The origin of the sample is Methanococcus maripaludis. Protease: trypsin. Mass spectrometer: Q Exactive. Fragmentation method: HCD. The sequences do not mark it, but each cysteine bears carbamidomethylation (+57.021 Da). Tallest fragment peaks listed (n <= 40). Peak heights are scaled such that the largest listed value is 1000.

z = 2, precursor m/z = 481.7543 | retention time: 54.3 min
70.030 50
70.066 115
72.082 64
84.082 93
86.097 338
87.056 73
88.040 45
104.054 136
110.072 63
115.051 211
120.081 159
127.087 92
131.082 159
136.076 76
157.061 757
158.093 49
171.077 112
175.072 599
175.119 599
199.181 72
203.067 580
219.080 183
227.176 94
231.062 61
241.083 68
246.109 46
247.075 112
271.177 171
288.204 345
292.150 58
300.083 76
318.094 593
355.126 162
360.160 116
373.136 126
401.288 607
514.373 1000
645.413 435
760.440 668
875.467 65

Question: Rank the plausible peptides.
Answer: SDDMLIIR 99%

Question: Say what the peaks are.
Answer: 86.097 [immonium L/I] | 88.040 [immonium D] | 104.054 [immonium M] | 158.093 [y1-NH3] | 175.072 [a2] | 175.119 [y1] | 199.181 [internal LI-CO] | 203.067 [b2] | 219.080 [internal DM-CO] | 227.176 [internal LI] | 231.062 [internal DD] | 247.075 [internal DM] | 271.177 [y2-NH3] | 288.204 [y2] | 300.083 [b3-H2O] | 318.094 [b3] | 360.160 [internal DML] | 401.288 [y3] | 514.373 [y4] | 645.413 [y5] | 760.440 [y6] | 875.467 [y7]

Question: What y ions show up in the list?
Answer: y1, y2, y3, y4, y5, y6 and y7.

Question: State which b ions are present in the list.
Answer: b2 and b3.